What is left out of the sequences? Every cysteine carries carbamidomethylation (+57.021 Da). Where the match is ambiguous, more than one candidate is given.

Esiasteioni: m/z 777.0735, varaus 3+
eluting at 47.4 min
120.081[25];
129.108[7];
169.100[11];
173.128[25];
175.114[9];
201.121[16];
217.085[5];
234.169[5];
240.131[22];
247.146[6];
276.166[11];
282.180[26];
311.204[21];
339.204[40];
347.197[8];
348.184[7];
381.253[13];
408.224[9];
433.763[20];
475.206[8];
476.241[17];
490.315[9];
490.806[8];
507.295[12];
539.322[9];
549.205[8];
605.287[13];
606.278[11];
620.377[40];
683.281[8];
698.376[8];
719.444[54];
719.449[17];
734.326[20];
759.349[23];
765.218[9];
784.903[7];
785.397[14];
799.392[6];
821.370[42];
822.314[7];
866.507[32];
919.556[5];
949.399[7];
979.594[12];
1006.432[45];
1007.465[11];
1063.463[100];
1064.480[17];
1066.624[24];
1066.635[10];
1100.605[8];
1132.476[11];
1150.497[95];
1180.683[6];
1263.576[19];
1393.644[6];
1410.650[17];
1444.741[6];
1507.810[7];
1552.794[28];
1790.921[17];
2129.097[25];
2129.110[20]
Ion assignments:
1063.463 y10
1150.497 y11
1006.432 y9
821.370 y7
339.204 int. VPAA
282.180 int. PAI
120.081 F immonium
173.128 a2
2129.097 y21
734.326 y6
1263.576 y12
476.241 y4
1790.921 y17
1410.650 y13
201.121 b2
605.287 y5
507.295 int. PAAVPA
276.166 y2
1132.476 y11-H2O
1066.635 b11
539.322 b6
475.206 y8++
347.197 y3
1393.644 y13-NH3
919.556 b10
Proposed sequence: TVPAAVPAIVFLSGGQSEEEATR
Certainty: 0.99
Close rivals: none
Chemical formula: C102H165N27O35
Monoisotopic mass: 2328.1961 Da
Bonds covered: 14 of 22
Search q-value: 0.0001
Stretches of unproven order: T1-V2, P3-V6, P7-V10, T22-R23

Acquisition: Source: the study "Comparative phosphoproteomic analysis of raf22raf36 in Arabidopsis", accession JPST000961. The analysed material came from Arabidopsis thaliana. Digestion was done with trypsin. Measurements were performed with TripleTOF 5600 as the instrument.